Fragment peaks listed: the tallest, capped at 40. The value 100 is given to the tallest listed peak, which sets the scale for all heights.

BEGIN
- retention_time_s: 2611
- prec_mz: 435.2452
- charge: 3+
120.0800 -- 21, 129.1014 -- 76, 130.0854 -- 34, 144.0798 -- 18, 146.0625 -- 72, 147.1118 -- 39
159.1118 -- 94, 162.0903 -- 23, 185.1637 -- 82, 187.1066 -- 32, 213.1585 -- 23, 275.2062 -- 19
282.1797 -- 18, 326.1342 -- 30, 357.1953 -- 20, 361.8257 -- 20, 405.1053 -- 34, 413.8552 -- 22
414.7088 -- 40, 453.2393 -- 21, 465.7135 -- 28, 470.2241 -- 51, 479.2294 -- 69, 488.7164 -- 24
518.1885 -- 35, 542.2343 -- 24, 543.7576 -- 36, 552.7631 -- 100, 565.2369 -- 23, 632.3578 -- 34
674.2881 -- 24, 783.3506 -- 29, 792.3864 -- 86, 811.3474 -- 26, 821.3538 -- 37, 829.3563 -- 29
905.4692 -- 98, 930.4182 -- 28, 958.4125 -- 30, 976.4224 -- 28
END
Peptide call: VLSVLC[+57.0215]DELKK, 99%
Molecular formula: C57H102N14O18S
Intensity explained: 38%
Observed mass: 1302.714 Da
Residues the ladder does not order: V1-L2, S3-V4, D7-L9
Fragment ions: [(129.10, "y1-H2O+"), (130.09, "y1-NH3+"), (147.11, "y1+"), (185.16, "a2+"), (213.16, "b2+"), (275.21, "y2+"), (282.18, "b3-H2O+"), (405.11, "internal C[+57.0215]DE"), (453.24, "y7++"), (518.19, "internal LC[+57.0215]DE"), (632.36, "y5+"), (792.39, "y6+"), (905.47, "y7+")]

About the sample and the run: Digest: trypsin. These are HCD spectra acquired on Orbitrap Fusion Lumos.